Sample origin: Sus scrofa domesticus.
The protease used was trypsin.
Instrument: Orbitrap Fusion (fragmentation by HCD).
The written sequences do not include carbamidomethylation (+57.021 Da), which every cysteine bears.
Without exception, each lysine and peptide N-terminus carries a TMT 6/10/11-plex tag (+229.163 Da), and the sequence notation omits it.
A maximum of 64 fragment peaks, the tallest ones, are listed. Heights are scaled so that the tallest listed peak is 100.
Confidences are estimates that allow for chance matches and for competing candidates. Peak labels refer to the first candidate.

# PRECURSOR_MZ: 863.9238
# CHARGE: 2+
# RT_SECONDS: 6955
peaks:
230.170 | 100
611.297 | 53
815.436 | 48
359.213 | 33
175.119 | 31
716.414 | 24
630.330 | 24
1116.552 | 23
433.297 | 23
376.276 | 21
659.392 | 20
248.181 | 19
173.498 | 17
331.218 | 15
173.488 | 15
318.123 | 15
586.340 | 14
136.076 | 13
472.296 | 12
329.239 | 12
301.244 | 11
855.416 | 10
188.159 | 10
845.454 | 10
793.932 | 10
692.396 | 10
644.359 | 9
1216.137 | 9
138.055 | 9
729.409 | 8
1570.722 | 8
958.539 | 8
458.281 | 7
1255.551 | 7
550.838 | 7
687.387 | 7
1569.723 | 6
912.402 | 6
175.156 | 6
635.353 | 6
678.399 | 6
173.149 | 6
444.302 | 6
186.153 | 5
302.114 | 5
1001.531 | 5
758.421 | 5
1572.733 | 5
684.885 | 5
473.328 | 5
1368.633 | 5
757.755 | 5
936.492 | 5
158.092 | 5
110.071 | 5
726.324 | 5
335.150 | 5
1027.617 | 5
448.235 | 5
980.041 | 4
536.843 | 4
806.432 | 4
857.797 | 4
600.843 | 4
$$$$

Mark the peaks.
175.119 y1+, 335.150 y2+, 448.235 y3+, 611.297 y4+, 726.324 y5+, 912.402 y6+, 1255.551 y9+, 1368.633 y10+, 359.213 b1+, 472.296 b2+, 586.340 b3+, 687.387 b4+, 1001.531 b6+, 1116.552 b7+, 158.092 y1-NH3+, 318.123 y2-NH3+, 331.218 a1+, 444.302 a2+, 659.392 a4+, 855.416 p-NH3++, 136.076 imm(Y), 230.170 cleaved tag

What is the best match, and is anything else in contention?
ELNTQWDYICR, probability 0.99

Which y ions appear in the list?
y1, y2, y3, y4, y5, y6, y9 and y10.

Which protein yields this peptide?
Dystrophin (DMD, Q5GN48), residues 1129 to 1139; it is shared, with other genes numbering 8.